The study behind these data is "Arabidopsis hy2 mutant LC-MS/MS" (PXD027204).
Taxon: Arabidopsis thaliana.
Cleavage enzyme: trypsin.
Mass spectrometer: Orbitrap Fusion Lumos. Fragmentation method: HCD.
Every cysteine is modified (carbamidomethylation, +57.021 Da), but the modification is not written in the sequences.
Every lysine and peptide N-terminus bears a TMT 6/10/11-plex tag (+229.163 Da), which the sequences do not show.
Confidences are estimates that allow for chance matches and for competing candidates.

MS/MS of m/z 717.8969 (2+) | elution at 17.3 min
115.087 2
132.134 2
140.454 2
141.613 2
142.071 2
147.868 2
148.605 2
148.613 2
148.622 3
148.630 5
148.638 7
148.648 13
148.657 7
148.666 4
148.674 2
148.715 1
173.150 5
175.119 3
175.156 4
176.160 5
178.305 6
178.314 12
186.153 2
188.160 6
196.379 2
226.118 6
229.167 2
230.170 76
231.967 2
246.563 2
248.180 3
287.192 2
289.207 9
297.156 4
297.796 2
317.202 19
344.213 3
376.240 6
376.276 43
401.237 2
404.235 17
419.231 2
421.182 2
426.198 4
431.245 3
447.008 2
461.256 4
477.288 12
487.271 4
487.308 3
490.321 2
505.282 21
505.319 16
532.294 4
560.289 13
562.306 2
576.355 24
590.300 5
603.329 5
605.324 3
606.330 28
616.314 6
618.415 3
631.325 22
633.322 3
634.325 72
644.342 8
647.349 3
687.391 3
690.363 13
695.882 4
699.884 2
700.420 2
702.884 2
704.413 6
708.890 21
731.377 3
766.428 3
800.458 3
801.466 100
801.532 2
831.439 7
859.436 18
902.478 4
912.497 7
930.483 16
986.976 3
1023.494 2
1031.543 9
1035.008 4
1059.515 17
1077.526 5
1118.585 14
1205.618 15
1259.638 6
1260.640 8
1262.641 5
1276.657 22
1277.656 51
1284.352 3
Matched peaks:
- 226.118: int PQ
- 230.170: whole tag
- 289.207: a1
- 297.156: int PQA
- 317.202: b1
- 376.240: a2
- 376.276: y1
- 401.237: y5^2+
- 404.235: b2
- 426.198: int EPQA
- 477.288: a3
- 487.271: b3-H2O
- 487.308: y2-H2O
- 505.282: b3
- 505.319: y2
- 576.355: y3
- 606.330: a4
- 616.314: b4-H2O
- 634.325: b4
- 687.391: y4-NH3
- 704.413: y4
- 708.890: precursor-H2O^2+
- 731.377: b5
- 801.466: y5
- 831.439: a6
- 859.436: b6
- 912.497: y6-H2O
- 1059.515: b8
- 1118.585: y8
Peptide candidates: {"SSTEPQAEK": 0.99}
PTMs: only the fixed ones; Calculated mass: 1433.7768 Da; Precursor mass error: +1.7 ppm; Matched intensity: 59%; Backbone bonds with an ion: 8 of 8; Residues the ladder does not order: none